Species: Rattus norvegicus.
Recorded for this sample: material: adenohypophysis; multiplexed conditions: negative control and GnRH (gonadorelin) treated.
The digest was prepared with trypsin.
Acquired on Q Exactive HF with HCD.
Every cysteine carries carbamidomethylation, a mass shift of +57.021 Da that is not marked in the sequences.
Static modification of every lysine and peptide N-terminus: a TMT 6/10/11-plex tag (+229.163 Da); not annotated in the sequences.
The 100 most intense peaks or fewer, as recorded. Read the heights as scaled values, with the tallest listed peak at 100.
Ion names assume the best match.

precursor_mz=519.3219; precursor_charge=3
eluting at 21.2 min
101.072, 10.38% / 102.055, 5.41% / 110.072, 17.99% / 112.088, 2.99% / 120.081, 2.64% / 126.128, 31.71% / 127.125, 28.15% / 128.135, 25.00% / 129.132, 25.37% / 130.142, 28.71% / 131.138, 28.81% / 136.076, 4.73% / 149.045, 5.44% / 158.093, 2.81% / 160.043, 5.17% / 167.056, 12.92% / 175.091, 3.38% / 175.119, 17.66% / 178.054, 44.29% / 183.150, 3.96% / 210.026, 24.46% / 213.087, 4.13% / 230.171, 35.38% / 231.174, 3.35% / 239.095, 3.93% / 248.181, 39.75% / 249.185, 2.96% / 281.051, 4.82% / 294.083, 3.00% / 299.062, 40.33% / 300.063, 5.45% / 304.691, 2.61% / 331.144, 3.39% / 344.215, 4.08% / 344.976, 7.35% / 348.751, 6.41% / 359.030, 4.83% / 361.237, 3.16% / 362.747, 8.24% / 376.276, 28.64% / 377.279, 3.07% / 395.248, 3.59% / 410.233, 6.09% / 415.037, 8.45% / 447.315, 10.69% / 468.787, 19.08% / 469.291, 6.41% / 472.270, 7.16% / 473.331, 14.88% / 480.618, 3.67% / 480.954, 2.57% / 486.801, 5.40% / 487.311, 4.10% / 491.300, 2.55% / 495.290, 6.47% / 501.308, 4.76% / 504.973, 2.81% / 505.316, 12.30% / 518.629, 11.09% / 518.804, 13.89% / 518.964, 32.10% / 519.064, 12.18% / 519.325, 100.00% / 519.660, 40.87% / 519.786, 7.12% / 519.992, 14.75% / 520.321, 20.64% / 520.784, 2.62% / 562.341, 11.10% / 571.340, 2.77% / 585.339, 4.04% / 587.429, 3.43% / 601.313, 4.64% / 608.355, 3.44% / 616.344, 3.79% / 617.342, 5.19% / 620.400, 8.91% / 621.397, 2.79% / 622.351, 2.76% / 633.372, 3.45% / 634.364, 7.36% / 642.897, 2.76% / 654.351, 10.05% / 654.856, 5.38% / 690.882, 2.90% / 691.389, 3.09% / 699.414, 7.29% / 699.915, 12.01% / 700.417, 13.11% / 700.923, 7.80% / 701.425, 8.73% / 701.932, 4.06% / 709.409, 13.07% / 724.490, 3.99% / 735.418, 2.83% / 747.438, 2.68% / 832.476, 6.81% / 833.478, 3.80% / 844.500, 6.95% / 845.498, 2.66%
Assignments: 376.276 [y1+] | 473.331 [y2+] | 620.400 [y3+] | 735.418 [y4+] | 832.476 [y5+] | 587.429 [b1+] | 724.490 [b2+] | 362.747 [b2++] | 468.787 [b4++] | 519.325 [precursor+++] | 110.072 [imm. H] | 120.081 [imm. F] | 230.171 [tag ion] | 126.128 [reporter ion] | 127.125 [reporter ion] | 128.135 [reporter ion] | 129.132 [reporter ion] | 130.142 [reporter ion] | 131.138 [reporter ion] | 231.174 [tag ion M+1] | 377.279 [y1+ M+1] | 469.291 [b4++ M+1] | 519.660 [precursor+++ M+1] | 519.992 [precursor+++ M+2] | 833.478 [y5+ M+1]
Putative peptide: KHPDFPK (0.90)
Modifications: only the fixed ones; Chemical formula: C65[13C]12H121N14[15N]3O16; Theoretical neutral mass: 1554.9491 Da; Mass error: -3.3 ppm; Explained intensity: 45%; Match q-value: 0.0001; Measured neutral mass: 1554.944 Da; Stretches of unproven order: none